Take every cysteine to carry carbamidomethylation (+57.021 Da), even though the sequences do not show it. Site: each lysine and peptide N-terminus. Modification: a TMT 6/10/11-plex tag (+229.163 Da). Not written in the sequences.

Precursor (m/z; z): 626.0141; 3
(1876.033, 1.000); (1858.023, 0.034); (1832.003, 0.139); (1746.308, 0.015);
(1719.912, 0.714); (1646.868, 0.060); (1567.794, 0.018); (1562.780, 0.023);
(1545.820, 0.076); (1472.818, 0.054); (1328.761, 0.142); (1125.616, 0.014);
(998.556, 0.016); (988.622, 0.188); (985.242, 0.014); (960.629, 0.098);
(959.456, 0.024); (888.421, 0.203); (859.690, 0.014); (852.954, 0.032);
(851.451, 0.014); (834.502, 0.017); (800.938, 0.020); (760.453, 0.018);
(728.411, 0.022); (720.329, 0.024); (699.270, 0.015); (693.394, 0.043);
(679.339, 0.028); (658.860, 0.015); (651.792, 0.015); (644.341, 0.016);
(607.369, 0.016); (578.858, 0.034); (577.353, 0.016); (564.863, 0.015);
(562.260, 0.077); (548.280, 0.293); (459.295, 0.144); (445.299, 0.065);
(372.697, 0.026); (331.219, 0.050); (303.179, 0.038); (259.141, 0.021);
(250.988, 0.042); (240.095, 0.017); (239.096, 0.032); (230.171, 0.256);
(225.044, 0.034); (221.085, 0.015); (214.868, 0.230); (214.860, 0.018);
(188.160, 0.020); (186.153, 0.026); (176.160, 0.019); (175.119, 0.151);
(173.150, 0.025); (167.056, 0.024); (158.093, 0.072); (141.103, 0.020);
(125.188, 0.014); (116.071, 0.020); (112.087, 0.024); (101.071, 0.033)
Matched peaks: precursor 1876.033; y5 548.280; whole tag 230.171; y9 888.421; b5 988.622; y1 175.119; b4++ 459.295; b9 1328.761; a5 960.629; y13 1545.820; y1-NH3 158.093; b11 1472.818; b1 331.219; b10++ 693.394; b7++ 578.858; Imm-Q 101.071; y10 959.456; y7 720.329; Imm-R-NH3 112.087; y2-NH3 259.141; b12++ 800.938; b8++ 607.369; y11++ 658.860
Ranking: {"TTQKAPAGDGSQTR": "firm, 99%"}
Calculated mass: 1875.0216 Da; Mass error: -0.6 ppm; Share of listed intensity explained: 60%; Backbone bonds with an ion: 11 of 13; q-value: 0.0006; Protein: HAUS augmin-like complex subunit 8 (HAUS8, Q9BT25); Residues: 46-59

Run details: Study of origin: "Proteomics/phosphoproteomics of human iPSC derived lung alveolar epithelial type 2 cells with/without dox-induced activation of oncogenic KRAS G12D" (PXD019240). In terms of species, the sample is from Homo sapiens. Sample details: strain: iPSC line with NKX2-1 GFP and SFTPC tdTomato reporters; material: iPSC-derived alveolar epithelial type 2 cells; genotype: doxycycline-inducible KRAS G12D in AAVS1; extract: whole proteome; tmt mix: doxycycline vs vehicle. Protein digestion was performed with trypsin. MS used: Q Exactive HF-X. The peak lists were processed by MaxQuant, which moves fragments of known charge to their 1+ m/z.